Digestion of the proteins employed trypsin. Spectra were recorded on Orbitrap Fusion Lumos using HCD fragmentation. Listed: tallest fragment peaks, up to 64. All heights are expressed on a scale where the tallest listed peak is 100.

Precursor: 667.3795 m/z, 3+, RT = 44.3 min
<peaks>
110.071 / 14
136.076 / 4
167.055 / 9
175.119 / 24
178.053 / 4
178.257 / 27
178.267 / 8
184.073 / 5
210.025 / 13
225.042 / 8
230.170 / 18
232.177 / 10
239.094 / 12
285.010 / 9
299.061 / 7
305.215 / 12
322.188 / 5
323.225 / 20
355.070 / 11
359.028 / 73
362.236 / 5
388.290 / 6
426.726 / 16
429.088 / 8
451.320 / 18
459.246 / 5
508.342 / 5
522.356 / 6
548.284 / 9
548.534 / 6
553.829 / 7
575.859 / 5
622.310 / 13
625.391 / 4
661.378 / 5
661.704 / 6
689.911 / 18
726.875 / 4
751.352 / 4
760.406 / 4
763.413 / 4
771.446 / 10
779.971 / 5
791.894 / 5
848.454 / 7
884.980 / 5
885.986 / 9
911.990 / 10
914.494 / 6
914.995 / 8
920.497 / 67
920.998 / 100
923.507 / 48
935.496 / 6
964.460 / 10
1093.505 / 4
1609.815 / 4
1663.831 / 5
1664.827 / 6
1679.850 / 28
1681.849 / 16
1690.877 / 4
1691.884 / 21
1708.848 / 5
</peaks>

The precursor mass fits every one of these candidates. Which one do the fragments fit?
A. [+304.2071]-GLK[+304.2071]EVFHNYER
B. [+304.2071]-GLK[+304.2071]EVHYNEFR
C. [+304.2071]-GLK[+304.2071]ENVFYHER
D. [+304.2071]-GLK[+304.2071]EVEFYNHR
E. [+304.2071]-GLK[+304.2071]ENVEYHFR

Candidate E, [+304.2071]-GLK[+304.2071]ENVEYHFR. In terms of matched b and y ions, the counts are 5 for A, 6 for B, 8 for C, 5 for D and 13 for E.

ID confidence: 0.99
Matched peaks:
* 110.071 = immonium H
* 136.076 = immonium Y
* 175.119 = y(1)
* 305.215 = intact tag
* 322.188 = y(2)
* 362.236 = b(1)
* 459.246 = y(3)
* 575.859 = b(5)²⁺
* 622.310 = y(4)
* 625.391 = b(6)²⁺
* 661.378 = precursor-H2O³⁺
* 661.704 = precursor-NH3³⁺
* 689.911 = b(7)²⁺
* 751.352 = y(5)
* 763.413 = y(9)²⁺
* 771.446 = b(8)²⁺
* 964.460 = y(7)
* 1093.505 = y(8)